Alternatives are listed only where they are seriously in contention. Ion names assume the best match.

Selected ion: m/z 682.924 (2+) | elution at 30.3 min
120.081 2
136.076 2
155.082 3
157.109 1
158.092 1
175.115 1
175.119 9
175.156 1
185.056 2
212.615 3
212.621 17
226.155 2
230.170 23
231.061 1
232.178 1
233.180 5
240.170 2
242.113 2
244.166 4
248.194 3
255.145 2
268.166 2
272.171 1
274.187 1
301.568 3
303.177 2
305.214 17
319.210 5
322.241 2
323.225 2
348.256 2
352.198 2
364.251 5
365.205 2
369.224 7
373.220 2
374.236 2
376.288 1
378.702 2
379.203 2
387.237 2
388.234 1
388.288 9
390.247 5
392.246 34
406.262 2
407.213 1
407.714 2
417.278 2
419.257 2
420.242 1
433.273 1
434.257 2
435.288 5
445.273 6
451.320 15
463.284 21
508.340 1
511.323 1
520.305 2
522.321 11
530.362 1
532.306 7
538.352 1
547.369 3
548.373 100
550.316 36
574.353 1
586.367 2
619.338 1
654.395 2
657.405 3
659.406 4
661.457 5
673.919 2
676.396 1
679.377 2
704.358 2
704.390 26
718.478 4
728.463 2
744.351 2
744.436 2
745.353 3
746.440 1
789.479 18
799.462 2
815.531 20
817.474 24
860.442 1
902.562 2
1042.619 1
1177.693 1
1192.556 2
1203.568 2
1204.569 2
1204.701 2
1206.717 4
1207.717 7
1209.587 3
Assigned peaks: 451.32 y1 +K[+304.2071]; 548.37 y2 +P; 661.46 y3 +L; 718.48 y4 +G; 815.53 y5 +P; 902.56 y6 +S; 392.25 b1 +[+304.2071]-S; 463.28 b2 +A; 550.32 b3 +S; 704.39 b5 +PG; 817.47 b6 +L; 530.36 y2-H2O; 445.27 b2-H2O; 532.31 b3-H2O; 799.46 b6-H2O; 364.25 a1; 435.29 a2; 522.32 a3; 676.40 a5; 789.48 a6; 673.92 precursor-H2O(2+); 155.08 internal PG; 242.11 internal SPG; 268.17 internal PGL; 305.21 whole tag
Top candidate: [+304.2071]-SASPGLPK[+304.2071] (confidence 99%)
Modified residues: a TMTpro tag on the N-terminus and a TMTpro tag on K8
Backbone bonds with an ion: 7 of 7
Precursor neutral mass: 1363.833 Da

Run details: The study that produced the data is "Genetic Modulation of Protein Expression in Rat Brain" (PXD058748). The sample derives from Rattus norvegicus. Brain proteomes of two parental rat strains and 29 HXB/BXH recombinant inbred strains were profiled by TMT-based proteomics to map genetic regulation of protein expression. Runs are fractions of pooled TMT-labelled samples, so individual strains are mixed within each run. Sample details: material: whole brain. Enzyme: trypsin. Instrument: Orbitrap Fusion (fragmentation by HCD).